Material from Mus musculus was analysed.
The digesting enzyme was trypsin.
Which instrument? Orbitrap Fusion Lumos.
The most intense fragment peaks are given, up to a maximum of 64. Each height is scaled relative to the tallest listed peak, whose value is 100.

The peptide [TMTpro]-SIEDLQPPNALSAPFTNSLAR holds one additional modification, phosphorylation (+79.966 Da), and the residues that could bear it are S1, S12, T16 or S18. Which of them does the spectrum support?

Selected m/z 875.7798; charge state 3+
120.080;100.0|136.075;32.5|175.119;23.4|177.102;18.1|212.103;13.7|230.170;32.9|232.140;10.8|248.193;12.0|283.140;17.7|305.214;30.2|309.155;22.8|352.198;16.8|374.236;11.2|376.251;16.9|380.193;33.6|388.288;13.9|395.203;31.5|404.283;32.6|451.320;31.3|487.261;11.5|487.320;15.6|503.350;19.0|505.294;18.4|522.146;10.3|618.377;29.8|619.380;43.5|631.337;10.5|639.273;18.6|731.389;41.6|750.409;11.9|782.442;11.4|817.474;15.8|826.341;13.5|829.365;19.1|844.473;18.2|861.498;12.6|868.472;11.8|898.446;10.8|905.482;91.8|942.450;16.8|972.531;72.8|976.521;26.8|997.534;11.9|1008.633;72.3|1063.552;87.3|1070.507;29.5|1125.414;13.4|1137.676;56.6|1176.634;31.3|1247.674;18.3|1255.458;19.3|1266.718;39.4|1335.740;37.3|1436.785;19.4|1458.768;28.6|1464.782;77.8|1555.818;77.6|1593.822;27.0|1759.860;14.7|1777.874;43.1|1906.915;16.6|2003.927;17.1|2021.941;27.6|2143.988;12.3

Take y10 at 1063.552, y11 at 1176.634 and y15 at 1555.818: this evidence fits S1 and not S12. Agreement with y8 at 905.482, y10 at 1063.552 and y15 at 1555.818 is found for S1 but not for T16. S1, not S18, is consistent with y8 at 905.482, y10 at 1063.552 and y15 at 1555.818. The residue carrying it is S1: [TMTpro]-S[Phospho]IEDLQPPNALSAPFTNSLAR.

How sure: 0.99
Annotation:
120.080	imm. F
175.119	y1
212.103	int. PN
283.140	int. PNA
305.214	intact tag
309.155	int. PPN
380.193	int. PPNA
487.320	b2-H3PO4
731.389	b4-H3PO4
829.365	b4
844.473	b5-H3PO4
905.482	y8
942.450	b5
972.531	b6-H3PO4
976.521	y9
1063.552	y10
1070.507	b6
1176.634	y11
1247.674	y12
1458.768	y14
1555.818	y15